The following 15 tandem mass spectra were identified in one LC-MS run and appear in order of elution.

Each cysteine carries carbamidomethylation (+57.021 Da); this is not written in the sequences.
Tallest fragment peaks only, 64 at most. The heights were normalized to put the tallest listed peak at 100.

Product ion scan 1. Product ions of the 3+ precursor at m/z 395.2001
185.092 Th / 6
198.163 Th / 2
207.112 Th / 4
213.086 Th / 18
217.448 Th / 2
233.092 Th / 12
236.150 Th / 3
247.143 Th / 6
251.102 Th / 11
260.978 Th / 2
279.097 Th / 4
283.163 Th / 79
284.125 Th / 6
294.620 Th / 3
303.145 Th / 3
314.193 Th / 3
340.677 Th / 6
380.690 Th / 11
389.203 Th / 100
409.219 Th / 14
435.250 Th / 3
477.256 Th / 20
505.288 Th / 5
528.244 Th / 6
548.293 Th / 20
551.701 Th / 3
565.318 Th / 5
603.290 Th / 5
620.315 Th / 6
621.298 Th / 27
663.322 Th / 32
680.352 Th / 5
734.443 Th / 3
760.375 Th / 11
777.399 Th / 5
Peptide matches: {"KYDPDAYRR": "99%"}
Measured neutral mass: 1182.578 Da
Peaks accounted for:
389.203 y6++
283.163 y4++
663.322 y5-NH3
477.256 y3-NH3
548.293 y4-NH3
213.086 int. DP
380.690 y6-NH3++
760.375 y6-NH3
251.102 int. YD-CO
185.092 int. DP-CO
340.677 y5++
284.125 int. PDA
528.244 y8++
777.399 y6
603.290 int. PDAYR
680.352 y5
565.318 y4
279.097 int. YD
314.193 y2-NH3

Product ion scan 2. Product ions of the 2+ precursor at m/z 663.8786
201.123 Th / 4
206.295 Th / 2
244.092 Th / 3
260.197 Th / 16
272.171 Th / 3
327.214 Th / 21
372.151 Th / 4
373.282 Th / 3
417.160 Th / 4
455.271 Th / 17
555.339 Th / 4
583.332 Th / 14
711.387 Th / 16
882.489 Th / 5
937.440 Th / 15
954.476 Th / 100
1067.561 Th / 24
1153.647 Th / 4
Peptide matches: {"RAVQQQQDIIK": "99%"}
Measured neutral mass: 1325.743 Da
Peaks accounted for:
954.476 b8
1067.561 b9
327.214 b3
455.271 b4
260.197 y2
711.387 b6
937.440 b8-NH3
583.332 b5
555.339 a5
372.151 int. QQD
244.092 int. QD
373.282 y3

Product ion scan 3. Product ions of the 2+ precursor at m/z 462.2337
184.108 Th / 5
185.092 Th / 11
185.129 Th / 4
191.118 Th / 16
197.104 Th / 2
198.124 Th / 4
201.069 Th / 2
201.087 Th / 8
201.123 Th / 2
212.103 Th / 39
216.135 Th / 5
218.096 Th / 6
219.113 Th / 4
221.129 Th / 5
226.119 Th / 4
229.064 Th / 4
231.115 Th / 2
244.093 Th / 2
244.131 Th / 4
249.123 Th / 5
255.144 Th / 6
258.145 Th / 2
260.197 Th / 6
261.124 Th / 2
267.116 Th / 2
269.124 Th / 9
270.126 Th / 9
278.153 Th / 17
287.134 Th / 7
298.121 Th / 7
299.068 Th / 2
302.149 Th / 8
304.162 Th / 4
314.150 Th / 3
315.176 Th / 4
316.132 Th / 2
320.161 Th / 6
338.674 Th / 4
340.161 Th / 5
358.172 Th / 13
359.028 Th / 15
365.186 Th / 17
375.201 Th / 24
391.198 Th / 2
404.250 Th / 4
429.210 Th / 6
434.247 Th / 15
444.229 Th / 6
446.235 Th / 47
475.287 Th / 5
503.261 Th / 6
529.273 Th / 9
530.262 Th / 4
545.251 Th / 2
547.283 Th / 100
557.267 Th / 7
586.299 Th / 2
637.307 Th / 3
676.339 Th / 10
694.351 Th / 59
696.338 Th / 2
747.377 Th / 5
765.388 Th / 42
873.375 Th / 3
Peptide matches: {"GTAFTAAER": "99%"}
Measured neutral mass: 922.453 Da
Peaks accounted for:
547.283 y5
694.351 y6
446.235 y4
765.388 y7
212.103 b3-H2O
375.201 y3
191.118 int. AF-CO
358.172 y3-NH3
676.339 y6-H2O
529.273 y5-H2O
201.087 int. AE
302.149 int. TAF-H2O
287.134 y2-NH3
429.210 y4-NH3
320.161 int. TAF
747.377 y7-H2O
221.129 int. FT-CO
249.123 int. FT
219.113 int. AF
304.162 y2
226.119 int. TAA-H2O
530.262 y5-NH3
244.131 int. TAA
338.674 y6-H2O++
391.198 int. AFTA
231.115 int. FT-H2O

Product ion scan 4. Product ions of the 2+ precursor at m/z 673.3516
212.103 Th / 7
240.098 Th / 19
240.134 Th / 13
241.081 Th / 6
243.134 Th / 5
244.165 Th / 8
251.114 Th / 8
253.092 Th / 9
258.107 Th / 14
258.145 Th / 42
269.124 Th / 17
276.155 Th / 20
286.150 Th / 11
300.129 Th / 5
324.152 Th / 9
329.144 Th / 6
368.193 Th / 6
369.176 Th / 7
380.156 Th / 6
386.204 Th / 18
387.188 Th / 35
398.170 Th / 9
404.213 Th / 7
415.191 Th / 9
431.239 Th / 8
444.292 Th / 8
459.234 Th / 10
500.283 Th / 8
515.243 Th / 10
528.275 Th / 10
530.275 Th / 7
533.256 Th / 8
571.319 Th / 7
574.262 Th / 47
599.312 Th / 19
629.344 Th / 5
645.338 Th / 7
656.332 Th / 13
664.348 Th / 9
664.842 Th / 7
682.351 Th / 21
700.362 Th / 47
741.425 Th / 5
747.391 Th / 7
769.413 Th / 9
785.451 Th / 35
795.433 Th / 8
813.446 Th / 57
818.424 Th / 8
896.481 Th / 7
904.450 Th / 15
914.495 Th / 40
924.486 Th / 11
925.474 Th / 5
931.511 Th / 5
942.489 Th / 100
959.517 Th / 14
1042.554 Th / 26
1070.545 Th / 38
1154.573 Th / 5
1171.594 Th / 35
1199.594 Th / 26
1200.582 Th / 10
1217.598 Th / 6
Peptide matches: {"EREIATLEQEK": "99%"}
Measured neutral mass: 1344.689 Da
Peaks accounted for:
942.489 b8
813.446 b7
700.362 b6
258.145 y2-H2O
914.495 a8
1070.545 b9
387.188 y3-NH3
1171.594 a10
785.451 a7
1199.594 b10
1042.554 a9
682.351 b6-H2O
276.155 y2
240.098 int. EQ-H2O
599.312 b5
386.204 y3-H2O
269.124 b2-NH3
258.107 int. EQ
924.486 b8-H2O
286.150 b2
528.275 b4
515.243 y4-H2O
415.191 b3
398.170 b3-NH3
664.348 p-H2O++
795.433 b7-H2O
818.424 y7
533.256 y4
500.283 a4
571.319 a5
664.842 p-NH3++
404.213 y3
747.391 y6
243.134 int. EI
931.511 y8

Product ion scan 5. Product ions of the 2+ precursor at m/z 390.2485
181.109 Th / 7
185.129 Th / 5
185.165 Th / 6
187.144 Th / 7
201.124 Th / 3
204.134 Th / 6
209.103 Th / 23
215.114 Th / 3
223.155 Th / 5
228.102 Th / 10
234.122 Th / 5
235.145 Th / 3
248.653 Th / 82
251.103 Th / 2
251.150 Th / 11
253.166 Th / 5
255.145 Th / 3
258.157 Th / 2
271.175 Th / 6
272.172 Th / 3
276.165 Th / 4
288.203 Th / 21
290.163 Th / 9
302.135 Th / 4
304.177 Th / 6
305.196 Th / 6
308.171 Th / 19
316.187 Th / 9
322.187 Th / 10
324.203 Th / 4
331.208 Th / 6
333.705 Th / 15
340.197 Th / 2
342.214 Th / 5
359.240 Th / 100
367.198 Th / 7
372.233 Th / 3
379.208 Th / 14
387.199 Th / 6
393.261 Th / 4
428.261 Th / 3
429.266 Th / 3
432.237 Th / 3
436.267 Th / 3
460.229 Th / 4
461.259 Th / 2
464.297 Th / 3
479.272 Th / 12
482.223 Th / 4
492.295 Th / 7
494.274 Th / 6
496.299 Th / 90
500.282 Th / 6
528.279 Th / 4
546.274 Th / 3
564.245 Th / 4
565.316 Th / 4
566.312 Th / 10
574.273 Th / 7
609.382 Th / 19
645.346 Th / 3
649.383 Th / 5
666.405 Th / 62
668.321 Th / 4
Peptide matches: {"LGLHALR": "99%"}
Measured neutral mass: 778.482 Da
Peaks accounted for:
359.240 y3
496.299 y4
248.653 y4++
666.405 y6
209.103 int. HA
288.203 y2
308.171 int. GLH
609.382 y5
333.705 y6++
379.208 int. GLHA
479.272 y4-NH3
251.150 int. LH
322.187 int. LHA
492.295 b5
181.109 int. HA-CO
305.196 y5++
271.175 y2-NH3
649.383 y6-NH3
185.129 int. AL
342.214 y3-NH3
223.155 int. LH-CO
464.297 a5

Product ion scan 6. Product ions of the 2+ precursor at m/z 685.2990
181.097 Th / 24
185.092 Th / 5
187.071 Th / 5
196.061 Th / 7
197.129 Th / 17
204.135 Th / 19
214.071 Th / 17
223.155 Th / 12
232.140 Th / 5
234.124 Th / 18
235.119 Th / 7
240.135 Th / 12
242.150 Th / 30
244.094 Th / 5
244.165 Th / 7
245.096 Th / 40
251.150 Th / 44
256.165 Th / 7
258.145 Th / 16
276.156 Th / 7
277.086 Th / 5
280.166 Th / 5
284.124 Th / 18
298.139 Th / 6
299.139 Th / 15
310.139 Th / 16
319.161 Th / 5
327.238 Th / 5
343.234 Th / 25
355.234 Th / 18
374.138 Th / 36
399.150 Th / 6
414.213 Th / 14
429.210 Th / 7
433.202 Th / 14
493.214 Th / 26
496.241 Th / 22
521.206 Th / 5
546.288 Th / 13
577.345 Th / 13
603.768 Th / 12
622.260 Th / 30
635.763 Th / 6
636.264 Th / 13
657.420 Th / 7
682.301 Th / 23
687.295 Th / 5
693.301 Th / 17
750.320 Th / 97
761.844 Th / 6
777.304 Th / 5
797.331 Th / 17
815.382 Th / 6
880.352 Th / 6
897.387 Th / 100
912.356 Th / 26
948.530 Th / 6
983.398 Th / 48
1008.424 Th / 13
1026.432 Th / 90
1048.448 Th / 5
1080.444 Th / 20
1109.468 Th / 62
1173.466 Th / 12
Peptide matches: {"VPM(+15.99)EFGAECTGR": "99%"}
Measured neutral mass: 1368.583 Da
Peaks accounted for:
897.387 y8
750.320 y7
1026.432 y9
1109.468 y10-CH4SO
374.138 int. PM(+15.99)E
622.260 y5
493.214 y4
197.129 b2
693.301 y6
1008.424 y9-H2O
603.768 y11-CH4SO++
1173.466 y10
635.763 y11++
521.206 int. PM(+15.99)EF
280.166 b3-CH4SO
232.140 y2

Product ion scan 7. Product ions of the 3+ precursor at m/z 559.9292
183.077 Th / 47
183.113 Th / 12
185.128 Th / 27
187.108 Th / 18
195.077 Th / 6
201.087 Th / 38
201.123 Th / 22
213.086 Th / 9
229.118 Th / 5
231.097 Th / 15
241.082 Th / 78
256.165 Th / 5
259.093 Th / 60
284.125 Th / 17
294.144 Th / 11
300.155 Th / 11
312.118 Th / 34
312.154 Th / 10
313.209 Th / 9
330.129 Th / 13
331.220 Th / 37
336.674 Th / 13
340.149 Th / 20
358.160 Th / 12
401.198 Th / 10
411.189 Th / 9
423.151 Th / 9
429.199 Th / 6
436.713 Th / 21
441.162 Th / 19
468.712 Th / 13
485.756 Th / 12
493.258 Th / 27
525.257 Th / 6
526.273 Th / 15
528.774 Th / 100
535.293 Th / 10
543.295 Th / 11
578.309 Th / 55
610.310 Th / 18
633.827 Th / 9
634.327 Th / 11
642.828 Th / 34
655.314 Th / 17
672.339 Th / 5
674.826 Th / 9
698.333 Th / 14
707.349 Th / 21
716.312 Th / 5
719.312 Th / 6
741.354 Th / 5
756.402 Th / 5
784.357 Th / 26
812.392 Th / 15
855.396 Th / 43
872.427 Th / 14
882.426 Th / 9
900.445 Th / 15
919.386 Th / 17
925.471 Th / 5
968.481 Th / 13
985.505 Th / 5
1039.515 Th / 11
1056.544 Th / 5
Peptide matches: {"EAEEVALAEEM(+15.99)ERR": "90%"}
Measured neutral mass: 1676.766 Da
Peaks accounted for:
578.309 y10-CH4SO++
183.077 b2-H2O
201.087 b2
331.220 y2
312.118 b3-H2O
642.828 y11-CH4SO++
493.258 y8-CH4SO++
436.713 y7-CH4SO++
340.149 int. EEV-H2O
441.162 b4-H2O
610.310 y10++
919.386 y7-NH3
872.427 y7-CH4SO
468.712 y7++
330.129 b3
358.160 int. EEV
300.155 int. EVA
674.826 y11++
313.209 y2-H2O
719.312 y5-NH3
525.257 y8++
429.199 int. AEEV
985.505 y8-CH4SO
672.339 y5-CH4SO
1056.544 y9-CH4SO
256.165 int. ALA

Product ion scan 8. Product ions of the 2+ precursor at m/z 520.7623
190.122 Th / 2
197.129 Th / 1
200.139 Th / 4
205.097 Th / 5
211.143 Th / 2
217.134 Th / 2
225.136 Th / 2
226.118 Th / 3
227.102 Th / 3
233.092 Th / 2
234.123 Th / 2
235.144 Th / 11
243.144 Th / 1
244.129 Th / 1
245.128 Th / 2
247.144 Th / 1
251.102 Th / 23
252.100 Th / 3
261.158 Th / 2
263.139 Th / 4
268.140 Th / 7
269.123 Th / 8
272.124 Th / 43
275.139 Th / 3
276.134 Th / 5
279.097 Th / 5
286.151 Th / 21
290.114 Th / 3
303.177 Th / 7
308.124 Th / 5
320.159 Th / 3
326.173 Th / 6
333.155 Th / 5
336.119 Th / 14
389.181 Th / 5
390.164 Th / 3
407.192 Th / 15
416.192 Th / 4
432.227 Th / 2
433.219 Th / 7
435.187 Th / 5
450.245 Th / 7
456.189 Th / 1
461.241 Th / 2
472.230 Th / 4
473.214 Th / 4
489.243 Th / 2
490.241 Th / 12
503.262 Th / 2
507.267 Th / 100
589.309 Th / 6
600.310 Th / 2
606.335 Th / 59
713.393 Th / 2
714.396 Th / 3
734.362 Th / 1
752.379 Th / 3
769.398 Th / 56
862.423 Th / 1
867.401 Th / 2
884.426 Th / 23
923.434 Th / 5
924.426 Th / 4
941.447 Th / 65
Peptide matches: {"VGDYVGFQR": "99%"}
Measured neutral mass: 1039.510 Da
Peaks accounted for:
507.267 y4
941.447 y8
606.335 y5
769.398 y6
272.124 b3
251.102 int. DY-CO
884.426 y7
286.151 y2-NH3
407.192 a4
336.119 int. GDY
490.241 y4-NH3
235.144 int. YV-CO
450.245 y3
303.177 y2
433.219 y3-NH3
589.309 y5-NH3
279.097 int. DY
435.187 b4
205.097 int. GF
276.134 int. FQ
923.434 y8-H2O
333.155 int. GFQ
924.426 y8-NH3
263.139 int. YV
752.379 y6-NH3
320.159 int. YVG
867.401 y7-NH3
432.227 int. VGFQ
244.129 a3

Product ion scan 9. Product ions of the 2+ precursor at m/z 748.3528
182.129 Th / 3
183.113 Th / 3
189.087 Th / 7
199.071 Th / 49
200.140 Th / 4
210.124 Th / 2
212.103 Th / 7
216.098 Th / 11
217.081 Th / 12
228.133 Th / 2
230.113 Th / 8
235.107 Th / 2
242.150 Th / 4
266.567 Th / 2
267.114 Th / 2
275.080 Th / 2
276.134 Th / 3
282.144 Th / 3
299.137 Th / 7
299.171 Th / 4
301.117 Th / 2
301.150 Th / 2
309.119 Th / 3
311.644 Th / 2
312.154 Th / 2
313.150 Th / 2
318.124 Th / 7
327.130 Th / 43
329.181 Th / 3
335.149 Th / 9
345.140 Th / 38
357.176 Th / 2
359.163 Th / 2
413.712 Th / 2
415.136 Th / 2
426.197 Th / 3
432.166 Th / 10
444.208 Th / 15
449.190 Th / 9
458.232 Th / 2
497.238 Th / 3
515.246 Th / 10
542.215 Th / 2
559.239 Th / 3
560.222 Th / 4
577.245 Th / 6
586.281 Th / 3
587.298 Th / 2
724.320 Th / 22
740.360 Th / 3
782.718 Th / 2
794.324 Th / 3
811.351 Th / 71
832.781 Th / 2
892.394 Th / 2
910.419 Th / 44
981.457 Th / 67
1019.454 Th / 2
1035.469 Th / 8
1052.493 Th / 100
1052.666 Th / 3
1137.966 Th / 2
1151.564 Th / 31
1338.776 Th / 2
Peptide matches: {"DTQVAAVSFQNCR": "99%"}
Measured neutral mass: 1494.691 Da
Peaks accounted for:
1052.493 y9
811.351 y6
981.457 y8
199.071 b2-H2O
910.419 y7
327.130 b3-H2O
345.140 b3
1151.564 y10
724.320 y5
444.208 b4
217.081 b2
515.246 b5
432.166 y3-NH3
335.149 y2
449.190 y3
230.113 int. TQ
1035.469 y9-NH3
212.103 int. TQ-H2O
318.124 y2-NH3
189.087 a2
577.245 y4
242.150 int. VAA
200.140 int. QV-CO
560.222 y4-NH3
299.171 int. QVA
329.181 int. TQV
794.324 y6-NH3
497.238 b5-H2O
559.239 y4-H2O
426.197 b4-H2O
586.281 b6
276.134 int. FQ
275.080 int. NC
228.133 int. QV
235.107 int. SF

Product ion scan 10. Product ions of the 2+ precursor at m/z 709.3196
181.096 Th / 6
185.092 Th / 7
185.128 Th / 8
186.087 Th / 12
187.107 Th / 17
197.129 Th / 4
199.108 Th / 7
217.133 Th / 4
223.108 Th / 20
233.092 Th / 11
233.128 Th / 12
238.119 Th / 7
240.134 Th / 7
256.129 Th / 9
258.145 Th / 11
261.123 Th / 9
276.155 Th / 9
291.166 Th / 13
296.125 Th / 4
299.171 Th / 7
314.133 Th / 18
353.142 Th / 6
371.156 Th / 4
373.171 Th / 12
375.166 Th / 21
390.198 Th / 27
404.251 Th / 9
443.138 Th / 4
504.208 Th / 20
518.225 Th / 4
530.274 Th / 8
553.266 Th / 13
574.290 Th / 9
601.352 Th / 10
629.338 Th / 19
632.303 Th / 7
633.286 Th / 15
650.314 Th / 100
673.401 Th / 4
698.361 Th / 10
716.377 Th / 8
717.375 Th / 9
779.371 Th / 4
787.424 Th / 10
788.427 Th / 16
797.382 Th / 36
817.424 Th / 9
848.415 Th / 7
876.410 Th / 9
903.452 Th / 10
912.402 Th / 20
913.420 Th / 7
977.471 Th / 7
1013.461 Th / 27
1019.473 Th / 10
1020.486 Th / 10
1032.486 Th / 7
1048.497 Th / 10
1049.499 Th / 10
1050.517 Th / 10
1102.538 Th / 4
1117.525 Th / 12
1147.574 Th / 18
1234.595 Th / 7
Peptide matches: {"YSGPTDFPYNEK": "99%"}
Measured neutral mass: 1416.625 Da
Peaks accounted for:
650.314 y5
797.382 y6
1013.461 y8
390.198 y3
375.166 int. PYN
504.208 int. PYNE
912.402 y7
223.108 a2
314.133 int. PTD
633.286 y5-NH3
553.266 y4
373.171 y3-NH3
258.145 y2-H2O
233.092 b2-H2O
256.129 int. GPT
276.155 y2
238.119 int. GPT-H2O
632.303 y5-H2O
371.156 int. GPTD
296.125 int. PTD-H2O
779.371 y6-H2O
Another precursor seems to contribute: MREIVSCQAGQCGNQIGSK (3+, m/z 708.33): y3 291.166, y4 404.251, b4 530.274, b6 716.377, b7 876.410

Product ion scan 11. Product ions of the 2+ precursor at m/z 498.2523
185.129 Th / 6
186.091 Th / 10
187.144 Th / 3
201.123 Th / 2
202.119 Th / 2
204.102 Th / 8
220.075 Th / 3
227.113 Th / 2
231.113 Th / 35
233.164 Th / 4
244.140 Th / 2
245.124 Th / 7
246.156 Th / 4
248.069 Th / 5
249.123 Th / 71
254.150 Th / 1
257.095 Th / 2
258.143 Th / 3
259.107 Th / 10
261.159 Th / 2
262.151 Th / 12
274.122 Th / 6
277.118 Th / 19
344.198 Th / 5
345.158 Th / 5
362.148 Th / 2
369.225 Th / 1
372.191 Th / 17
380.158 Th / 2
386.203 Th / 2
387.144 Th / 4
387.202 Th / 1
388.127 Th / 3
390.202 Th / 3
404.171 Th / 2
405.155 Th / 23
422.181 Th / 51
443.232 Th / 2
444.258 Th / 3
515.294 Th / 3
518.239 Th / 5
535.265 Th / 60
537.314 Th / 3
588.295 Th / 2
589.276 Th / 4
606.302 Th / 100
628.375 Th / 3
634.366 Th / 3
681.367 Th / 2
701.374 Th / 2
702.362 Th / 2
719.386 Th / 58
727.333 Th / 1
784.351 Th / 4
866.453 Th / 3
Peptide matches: {"EFLAICSR": "99%"}
Measured neutral mass: 994.490 Da
Peaks accounted for:
606.302 y5
249.123 a2
535.265 y4
719.386 y6
422.181 y3
405.155 y3-NH3
277.118 b2
372.191 b3-H2O
262.151 y2
259.107 b2-H2O
245.124 y2-NH3
185.129 int. LA
274.122 int. IC
345.158 int. AIC
248.069 int. CS
518.239 y4-NH3
233.164 int. FL-CO
589.276 y5-NH3
866.453 y7
220.075 int. CS-CO
390.202 b3
588.295 y5-H2O
261.159 int. FL
404.171 y3-H2O
702.362 y6-NH3
701.374 y6-H2O
443.232 b4-H2O
244.140 y2-H2O

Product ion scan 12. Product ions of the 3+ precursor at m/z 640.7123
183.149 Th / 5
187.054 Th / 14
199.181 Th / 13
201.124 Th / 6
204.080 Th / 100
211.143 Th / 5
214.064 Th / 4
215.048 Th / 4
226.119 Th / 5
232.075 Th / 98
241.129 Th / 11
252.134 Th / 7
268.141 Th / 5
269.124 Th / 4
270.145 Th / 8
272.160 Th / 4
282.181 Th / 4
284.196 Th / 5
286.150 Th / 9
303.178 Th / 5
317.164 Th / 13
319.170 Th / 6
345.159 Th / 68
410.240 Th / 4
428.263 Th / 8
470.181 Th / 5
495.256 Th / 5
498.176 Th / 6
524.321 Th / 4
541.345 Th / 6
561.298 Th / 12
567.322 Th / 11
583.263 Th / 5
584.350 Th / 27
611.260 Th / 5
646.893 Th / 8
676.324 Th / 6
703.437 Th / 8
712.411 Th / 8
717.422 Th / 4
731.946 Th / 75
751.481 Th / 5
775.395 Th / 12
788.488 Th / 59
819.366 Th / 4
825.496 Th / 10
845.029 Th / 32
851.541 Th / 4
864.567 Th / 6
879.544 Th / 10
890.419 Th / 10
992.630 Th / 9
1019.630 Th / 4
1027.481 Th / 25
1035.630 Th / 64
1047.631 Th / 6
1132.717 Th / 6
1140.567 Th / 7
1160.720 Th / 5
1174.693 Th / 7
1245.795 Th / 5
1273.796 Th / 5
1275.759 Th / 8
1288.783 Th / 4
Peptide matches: {"CAIIGITRPLLQPAIQR": "99%"}
Measured neutral mass: 1919.115 Da
Peaks accounted for:
204.080 a2
232.075 b2
731.946 y13++
345.159 b3
1035.630 y9
788.488 y14++
845.029 y15++
584.350 y5
317.164 a3
567.322 y5-NH3
825.496 y7
286.150 y2-NH3
428.263 int. GITR
646.893 y11++
712.411 y6
1275.759 y11-NH3
703.437 y12++
211.143 int. PL
284.196 int. IIG
303.178 y2
226.119 int. QP
183.149 int. PL-CO
282.181 int. PAI
717.422 b13++
410.240 int. LQPA
272.160 int. GIT
214.064 b2-H2O

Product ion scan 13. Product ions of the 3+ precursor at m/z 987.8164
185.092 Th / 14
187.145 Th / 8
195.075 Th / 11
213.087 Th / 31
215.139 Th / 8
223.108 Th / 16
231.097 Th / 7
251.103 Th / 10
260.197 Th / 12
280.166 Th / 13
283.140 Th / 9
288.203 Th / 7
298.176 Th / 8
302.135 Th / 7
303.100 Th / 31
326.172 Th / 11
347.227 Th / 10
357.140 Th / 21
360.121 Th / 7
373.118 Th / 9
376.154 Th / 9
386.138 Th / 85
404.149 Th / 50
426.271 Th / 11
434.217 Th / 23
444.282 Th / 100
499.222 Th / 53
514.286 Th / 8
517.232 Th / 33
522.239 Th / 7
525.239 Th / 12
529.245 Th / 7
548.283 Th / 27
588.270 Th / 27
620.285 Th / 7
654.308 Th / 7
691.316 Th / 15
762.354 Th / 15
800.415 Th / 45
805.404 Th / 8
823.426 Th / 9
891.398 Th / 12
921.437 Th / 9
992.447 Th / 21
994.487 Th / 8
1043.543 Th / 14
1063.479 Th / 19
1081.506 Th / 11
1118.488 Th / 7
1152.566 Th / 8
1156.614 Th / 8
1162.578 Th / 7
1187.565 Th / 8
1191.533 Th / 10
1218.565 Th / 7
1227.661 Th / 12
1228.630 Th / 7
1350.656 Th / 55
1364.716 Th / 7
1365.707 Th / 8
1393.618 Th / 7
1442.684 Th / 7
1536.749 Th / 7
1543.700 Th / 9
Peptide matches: {"VLTEAVQQTQQQLTAMQATEAAADAGMR": "90%"}
Measured neutral mass: 2960.427 Da
Peaks accounted for:
434.217 y4
992.447 y10
1063.479 y11
691.316 y7
762.354 y8
891.398 y9
1191.533 y12
514.286 b5
1393.618 y14
302.135 y6-NH3++
620.285 y6

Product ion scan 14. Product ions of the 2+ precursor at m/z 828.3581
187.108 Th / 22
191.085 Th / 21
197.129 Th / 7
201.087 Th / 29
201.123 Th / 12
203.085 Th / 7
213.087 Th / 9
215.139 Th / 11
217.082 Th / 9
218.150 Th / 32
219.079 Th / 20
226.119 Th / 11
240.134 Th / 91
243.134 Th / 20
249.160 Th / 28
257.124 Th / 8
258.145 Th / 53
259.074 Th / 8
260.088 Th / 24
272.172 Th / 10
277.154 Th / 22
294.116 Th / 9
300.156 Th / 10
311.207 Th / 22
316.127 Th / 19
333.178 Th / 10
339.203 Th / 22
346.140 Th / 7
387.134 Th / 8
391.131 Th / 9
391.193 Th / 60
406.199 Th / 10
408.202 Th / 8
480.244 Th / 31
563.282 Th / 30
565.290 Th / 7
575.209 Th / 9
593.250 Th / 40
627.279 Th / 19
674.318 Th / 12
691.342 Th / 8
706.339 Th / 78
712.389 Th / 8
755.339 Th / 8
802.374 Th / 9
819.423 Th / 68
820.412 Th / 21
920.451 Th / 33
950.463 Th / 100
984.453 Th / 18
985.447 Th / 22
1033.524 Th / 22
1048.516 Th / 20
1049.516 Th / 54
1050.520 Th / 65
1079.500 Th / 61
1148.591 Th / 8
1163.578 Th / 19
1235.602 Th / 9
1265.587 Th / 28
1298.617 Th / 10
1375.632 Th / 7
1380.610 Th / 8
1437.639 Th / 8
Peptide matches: {"MSGDWEMILSDSER": "99%"}
Measured neutral mass: 1654.702 Da
Peaks accounted for:
950.463 y8
706.339 y6
819.423 y7
1079.500 y9
391.193 y3
593.250 y5
1265.587 y10
260.088 int. SGD
191.085 a2
219.079 b2
391.131 b4
1380.610 y11
1437.639 y12

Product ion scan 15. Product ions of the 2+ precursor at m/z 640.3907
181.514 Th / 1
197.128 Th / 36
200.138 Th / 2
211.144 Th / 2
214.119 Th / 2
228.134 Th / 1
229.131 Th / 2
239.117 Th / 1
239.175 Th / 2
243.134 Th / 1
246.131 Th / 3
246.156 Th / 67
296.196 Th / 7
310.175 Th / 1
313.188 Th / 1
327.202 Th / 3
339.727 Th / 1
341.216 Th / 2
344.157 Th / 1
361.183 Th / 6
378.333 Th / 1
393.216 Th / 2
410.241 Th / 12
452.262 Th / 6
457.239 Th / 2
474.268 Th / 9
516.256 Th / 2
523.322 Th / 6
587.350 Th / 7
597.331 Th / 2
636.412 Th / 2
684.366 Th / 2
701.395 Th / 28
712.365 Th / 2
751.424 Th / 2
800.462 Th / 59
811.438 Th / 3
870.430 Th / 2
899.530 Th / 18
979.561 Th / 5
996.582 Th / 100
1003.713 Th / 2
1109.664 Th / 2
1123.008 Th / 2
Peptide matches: {"VAIPVVNILDAR": "99%"}
Measured neutral mass: 1278.767 Da
Peaks accounted for:
996.582 y9
246.156 y2
800.462 y7
197.128 int. PV
701.395 y6
899.530 y8
410.241 int. PVVN
474.268 y4
296.196 int. PVV
587.350 y5
523.322 int. PVVNI
361.183 y3
979.561 y9-NH3
327.202 int. VNI
457.239 y4-NH3
684.366 y6-NH3
214.119 int. VN
229.131 y2-NH3
341.216 int. NIL
1109.664 y10
636.412 int. PVVNIL
211.144 int. IP
200.138 int. NI-CO
344.157 y3-NH3
228.134 int. NI
313.188 int. VVN

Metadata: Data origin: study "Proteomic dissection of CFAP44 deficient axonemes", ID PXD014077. Species: Leishmania mexicana MHOM/GT/2001/U1103. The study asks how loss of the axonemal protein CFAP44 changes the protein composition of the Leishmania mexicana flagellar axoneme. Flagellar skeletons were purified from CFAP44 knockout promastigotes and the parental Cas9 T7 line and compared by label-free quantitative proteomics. Digest: trypsin. Fragmentation by HCD; spectra measured on Q Exactive.